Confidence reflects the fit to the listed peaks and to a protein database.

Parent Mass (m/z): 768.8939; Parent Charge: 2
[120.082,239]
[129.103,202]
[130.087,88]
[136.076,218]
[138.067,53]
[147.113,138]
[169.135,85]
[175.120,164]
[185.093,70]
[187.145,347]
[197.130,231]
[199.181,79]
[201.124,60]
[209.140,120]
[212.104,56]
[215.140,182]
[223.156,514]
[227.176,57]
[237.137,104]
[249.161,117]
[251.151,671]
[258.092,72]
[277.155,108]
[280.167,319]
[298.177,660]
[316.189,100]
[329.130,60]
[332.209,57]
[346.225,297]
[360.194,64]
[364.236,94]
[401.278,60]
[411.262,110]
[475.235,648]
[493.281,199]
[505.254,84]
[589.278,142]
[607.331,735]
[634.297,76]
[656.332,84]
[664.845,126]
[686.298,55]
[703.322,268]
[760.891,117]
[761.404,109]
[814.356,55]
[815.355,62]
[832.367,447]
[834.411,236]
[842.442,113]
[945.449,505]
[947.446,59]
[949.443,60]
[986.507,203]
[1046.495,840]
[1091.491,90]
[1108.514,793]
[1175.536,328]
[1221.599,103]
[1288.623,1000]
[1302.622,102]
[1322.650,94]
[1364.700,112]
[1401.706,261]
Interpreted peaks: 147.113 y1 | 475.235 y4 | 589.278 y5 | 703.322 y6 | 832.367 y7 | 945.449 y8 | 1108.514 y9 | 1221.599 y10 | 1322.650 y11 | 215.140 b2 | 316.189 b3 | 129.103 y1-H2O | 130.087 y1-NH3 | 201.124 y2-NH3 | 686.298 y6-NH3 | 814.356 y7-H2O | 1091.491 y9-NH3 | 197.130 b2-H2O | 298.177 b3-H2O | 411.262 b4-H2O | 187.145 a2 | 329.130 internal-PC(cam)A | 136.076 immonium Y
Shortlist:
  LTTIYLENNPC(cam)AK [0.99]
Molecular formula: C67H109N17O22S; Error: +5.1 ppm; Matched intensity: 40%; Cleavages seen: 9 of 12; Source protein: Protein phosphatase 1 regulatory inhibitor subunit PPP1R7 homolog (At5g19680, Q84WJ9); Location: 292-304; Species: Arabidopsis thaliana; Precursor neutral mass: 1535.773 Da

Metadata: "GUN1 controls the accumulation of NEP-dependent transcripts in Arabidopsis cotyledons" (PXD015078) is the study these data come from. The sample was obtained from Arabidopsis thaliana. Experimental condition: strain: Col-0; genotype: wild type; material: seedlings (cotyledons); treatment: lincomycin; time: 6 days after sowing; extract: soluble protein fraction. Proteolysis was carried out with trypsin. The mass spectrometer was Q Exactive.